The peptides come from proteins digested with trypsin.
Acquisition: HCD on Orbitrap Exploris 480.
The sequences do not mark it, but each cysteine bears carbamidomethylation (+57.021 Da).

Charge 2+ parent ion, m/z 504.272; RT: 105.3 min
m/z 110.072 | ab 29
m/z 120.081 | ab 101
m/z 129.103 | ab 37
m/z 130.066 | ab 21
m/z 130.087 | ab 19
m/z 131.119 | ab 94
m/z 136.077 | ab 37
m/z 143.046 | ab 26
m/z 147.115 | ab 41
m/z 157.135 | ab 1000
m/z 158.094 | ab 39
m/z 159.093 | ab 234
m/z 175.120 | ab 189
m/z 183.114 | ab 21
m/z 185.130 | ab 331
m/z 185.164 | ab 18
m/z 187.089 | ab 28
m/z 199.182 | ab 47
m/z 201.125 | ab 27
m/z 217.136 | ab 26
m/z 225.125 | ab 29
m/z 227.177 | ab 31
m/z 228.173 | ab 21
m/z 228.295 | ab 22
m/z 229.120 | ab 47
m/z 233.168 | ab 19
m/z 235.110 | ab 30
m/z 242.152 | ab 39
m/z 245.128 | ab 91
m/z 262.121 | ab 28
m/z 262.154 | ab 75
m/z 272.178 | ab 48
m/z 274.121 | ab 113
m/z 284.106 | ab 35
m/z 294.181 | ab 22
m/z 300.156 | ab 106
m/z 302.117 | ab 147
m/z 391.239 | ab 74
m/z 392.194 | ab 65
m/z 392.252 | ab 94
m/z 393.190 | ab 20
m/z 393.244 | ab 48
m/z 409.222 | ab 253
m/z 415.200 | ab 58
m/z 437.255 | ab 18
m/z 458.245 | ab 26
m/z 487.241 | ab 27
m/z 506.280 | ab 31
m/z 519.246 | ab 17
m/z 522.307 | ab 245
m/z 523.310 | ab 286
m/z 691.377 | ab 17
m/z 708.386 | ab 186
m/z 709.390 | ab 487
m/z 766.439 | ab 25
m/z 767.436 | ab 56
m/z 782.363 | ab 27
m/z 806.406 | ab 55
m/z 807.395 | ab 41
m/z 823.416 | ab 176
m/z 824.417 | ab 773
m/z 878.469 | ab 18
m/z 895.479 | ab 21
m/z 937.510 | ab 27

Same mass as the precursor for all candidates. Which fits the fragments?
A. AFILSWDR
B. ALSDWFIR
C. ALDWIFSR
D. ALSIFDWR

(C)

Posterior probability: 99%
Identified fragments: 157.135 a2; 185.130 b2; 409.222 y3; 522.307 y4; 159.093 immonium W; 175.120 y1; 708.386 y5; 823.416 y6; 302.117 internal DW; 274.121 internal DW-CO; 300.156 b3; 120.081 immonium F; 245.128 y2-NH3; 262.154 y2; 392.194 y3-NH3; 415.200 internal LDW; 229.120 internal LD; 158.094 y1-NH3; 235.110 internal FS; 201.125 internal LD-CO